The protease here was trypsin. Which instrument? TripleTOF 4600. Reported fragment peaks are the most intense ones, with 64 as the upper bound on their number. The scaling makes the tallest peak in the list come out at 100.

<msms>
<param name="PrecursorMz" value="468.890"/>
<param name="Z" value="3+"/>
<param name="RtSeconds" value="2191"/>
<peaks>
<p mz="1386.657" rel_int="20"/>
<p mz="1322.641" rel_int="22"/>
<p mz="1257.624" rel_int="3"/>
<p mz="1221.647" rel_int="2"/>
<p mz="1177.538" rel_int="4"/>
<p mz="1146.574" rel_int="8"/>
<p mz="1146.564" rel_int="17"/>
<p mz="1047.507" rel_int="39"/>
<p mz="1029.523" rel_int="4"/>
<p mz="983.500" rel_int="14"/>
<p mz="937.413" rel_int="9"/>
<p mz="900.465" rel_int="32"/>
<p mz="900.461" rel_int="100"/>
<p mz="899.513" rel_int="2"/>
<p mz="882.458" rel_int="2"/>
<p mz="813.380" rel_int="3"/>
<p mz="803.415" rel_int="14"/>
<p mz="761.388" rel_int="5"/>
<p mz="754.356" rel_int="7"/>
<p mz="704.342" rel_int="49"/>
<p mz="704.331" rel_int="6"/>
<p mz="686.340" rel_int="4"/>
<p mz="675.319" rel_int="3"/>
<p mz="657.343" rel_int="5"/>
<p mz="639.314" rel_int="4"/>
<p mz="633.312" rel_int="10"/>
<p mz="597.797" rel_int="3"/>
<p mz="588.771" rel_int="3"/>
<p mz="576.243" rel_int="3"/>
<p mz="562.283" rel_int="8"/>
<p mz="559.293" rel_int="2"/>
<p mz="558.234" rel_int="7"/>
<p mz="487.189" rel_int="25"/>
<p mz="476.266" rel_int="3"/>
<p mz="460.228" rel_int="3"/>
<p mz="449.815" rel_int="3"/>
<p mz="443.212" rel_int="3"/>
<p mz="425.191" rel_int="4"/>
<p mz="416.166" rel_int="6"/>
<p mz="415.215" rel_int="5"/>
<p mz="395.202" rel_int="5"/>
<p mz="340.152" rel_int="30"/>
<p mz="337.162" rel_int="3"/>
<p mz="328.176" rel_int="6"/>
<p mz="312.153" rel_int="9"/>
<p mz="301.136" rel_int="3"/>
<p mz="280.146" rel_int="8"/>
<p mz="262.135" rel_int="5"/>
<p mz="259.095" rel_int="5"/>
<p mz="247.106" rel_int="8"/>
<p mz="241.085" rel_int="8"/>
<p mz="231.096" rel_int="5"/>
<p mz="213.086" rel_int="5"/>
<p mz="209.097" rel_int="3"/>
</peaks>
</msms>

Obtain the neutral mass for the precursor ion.
It is 1403.648 Da, since (m/z − 1.00728) × 3 gives that value.

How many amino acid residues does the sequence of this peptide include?
12 residues in total.

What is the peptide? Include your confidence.
EEVM[Oxidation]PVAAHYDK (confident)

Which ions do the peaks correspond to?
{"y2": 262.135, "y6": 704.331, "y7": 803.415, "y8": 900.461, "y9": 1047.507, "y10": 1146.564, "b2": 259.095, "y8-H2O": 882.458, "y9-CH4SO": 983.500, "b2-H2O": 241.085, "b3-H2O": 340.152, "b4-H2O": 487.189, "b7-H2O": 754.356, "a2": 231.096, "internal-PVAAH": 476.266}

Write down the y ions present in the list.
y2, y6, y7, y8, y9 and y10.

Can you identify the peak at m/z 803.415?
At m/z 803.415: y7, corresponding to the last 7 residues (VAAHYDK), charge 1+.

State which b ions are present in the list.
b2.